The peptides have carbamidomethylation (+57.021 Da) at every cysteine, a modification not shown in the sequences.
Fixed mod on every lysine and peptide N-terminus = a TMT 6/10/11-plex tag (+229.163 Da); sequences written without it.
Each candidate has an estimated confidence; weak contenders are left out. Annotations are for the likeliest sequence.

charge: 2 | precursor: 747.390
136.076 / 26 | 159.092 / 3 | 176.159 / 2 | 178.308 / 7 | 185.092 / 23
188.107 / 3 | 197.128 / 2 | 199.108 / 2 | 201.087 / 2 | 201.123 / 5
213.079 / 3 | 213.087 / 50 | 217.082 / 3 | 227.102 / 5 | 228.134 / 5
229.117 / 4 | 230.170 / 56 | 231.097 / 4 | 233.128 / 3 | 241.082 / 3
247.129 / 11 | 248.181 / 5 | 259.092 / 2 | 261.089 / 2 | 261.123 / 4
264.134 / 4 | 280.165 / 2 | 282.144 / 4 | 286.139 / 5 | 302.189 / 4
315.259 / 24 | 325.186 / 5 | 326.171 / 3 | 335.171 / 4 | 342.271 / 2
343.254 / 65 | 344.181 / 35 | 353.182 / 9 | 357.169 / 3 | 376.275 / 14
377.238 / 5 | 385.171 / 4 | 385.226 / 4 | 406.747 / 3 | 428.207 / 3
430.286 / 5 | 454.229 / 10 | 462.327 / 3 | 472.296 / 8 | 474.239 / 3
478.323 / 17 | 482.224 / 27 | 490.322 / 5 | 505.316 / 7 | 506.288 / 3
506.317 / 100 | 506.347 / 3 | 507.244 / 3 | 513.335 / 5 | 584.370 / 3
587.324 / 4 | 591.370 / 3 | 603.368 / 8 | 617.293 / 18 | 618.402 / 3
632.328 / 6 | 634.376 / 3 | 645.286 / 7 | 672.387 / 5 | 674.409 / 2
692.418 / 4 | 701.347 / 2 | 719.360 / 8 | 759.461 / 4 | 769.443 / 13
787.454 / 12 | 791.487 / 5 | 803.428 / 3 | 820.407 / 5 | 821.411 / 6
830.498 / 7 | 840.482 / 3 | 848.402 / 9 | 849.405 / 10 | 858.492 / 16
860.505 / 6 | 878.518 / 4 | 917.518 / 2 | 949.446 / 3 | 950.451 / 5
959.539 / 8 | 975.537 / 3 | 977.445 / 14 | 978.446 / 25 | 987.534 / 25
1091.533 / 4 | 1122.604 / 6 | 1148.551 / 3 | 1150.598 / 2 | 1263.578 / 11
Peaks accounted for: 136.076 = immonium Y, 229.117 = y2-H2O, 230.170 = intact tag, 247.129 = y2, 264.134 = int. PPS-H2O, 282.144 = int. PPS, 315.259 = a1, 326.171 = y3-H2O, 343.254 = b1, 344.181 = y3, 353.182 = int. PPSA, 385.171 = int. PSAE, 478.323 = a2, 482.224 = int. PPSAE, 506.317 = b2, 507.244 = y4, 603.368 = b3, 645.286 = int. PPSAEY, 759.461 = a5, 769.443 = b5-H2O, 787.454 = b5, 830.498 = a6, 840.482 = b6-H2O, 858.492 = b6, 959.539 = a7, 987.534 = b7, 1122.604 = a8, 1150.598 = b8
Proposed peptide: LYPPSAEYPDL [99%]
Theoretical neutral mass: 1492.7653 Da | Share of listed intensity explained: 54% | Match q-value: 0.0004 | Protein match: Creatine kinase U-type, mitochondrial (Ckmt1, P30275) | Residues: 47-57 | Organism: Mus musculus | Precursor neutral mass: 1492.765 Da

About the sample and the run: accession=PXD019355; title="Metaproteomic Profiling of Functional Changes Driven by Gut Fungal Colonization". The sample analysed here came from Mus musculus. Experimental condition: material: jejunal tissue. Digestion was done with trypsin. Acquisition: HCD on Orbitrap Fusion Lumos.